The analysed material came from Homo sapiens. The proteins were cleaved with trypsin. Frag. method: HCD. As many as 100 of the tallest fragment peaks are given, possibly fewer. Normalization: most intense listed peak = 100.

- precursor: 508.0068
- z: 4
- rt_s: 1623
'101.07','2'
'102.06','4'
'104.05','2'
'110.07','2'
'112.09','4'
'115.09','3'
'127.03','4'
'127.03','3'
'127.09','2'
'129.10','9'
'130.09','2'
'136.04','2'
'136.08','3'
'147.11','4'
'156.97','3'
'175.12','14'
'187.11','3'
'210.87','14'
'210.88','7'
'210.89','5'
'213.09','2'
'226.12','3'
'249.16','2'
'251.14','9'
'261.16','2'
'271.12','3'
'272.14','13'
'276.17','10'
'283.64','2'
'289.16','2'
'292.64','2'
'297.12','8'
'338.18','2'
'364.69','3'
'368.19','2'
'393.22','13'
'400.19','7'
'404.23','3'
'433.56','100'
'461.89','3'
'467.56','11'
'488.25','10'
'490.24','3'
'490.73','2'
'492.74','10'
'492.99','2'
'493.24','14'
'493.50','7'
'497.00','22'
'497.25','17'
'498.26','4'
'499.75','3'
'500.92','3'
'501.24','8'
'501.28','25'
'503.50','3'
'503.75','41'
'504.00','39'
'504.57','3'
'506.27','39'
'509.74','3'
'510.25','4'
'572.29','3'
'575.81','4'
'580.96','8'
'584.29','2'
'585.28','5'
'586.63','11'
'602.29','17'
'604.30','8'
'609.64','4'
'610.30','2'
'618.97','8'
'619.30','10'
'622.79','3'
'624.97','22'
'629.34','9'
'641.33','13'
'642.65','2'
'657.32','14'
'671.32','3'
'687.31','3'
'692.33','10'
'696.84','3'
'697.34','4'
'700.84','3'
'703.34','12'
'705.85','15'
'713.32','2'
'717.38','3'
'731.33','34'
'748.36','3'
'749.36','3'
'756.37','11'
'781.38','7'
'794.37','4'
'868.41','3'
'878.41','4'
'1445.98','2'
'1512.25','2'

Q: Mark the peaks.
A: 101.07 imm Q, 102.06 imm E, 104.05 imm M, 112.09 imm R-NH3, 175.12 y1, 226.12 int(QP), 251.14 y4^2+, 272.14 b2, 276.17 y2, 292.64 b5-H2O^2+, 393.22 y6^2+, 400.19 b3, 404.23 y3, 433.56 y10^3+, 467.56 b11^3+, 501.24 b4, 501.28 y4, 503.50 precursor-H2O^4+, 503.75 precursor-NH3^4+, 504.00 precursor-NH3^4+ 13C, 506.27 y8^2+, 509.74 b8^2+, 510.25 b12^3+, 575.81 y9-NH3^2+, 585.28 b14^3+, 586.63 y14^3+, 602.29 b5, 618.97 b15^3+, 619.30 b15^3+ 13C, 622.79 b10^2+, 624.97 y15^3+, 629.34 y5, 641.33 y10-NH3^2+, 692.33 b11-NH3^2+, 700.84 b11^2+, 703.34 a6, 705.85 y11-NH3^2+, 713.32 b6-H2O, 731.33 b6

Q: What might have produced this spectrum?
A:
1. RN[+0.9840]QTTEMRPERQPQTR, strong, 95%

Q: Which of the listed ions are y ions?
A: y1, y2, y3, y4, y5, y6, y8, y10, y14 and y15.

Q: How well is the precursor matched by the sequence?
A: The m/z calculates to 508.0053, so the error is +3.0 ppm.

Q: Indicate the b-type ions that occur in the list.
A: b2, b3, b4, b5, b6, b8, b10, b11, b12, b14 and b15.

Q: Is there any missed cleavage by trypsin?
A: 2: after R1 and R11.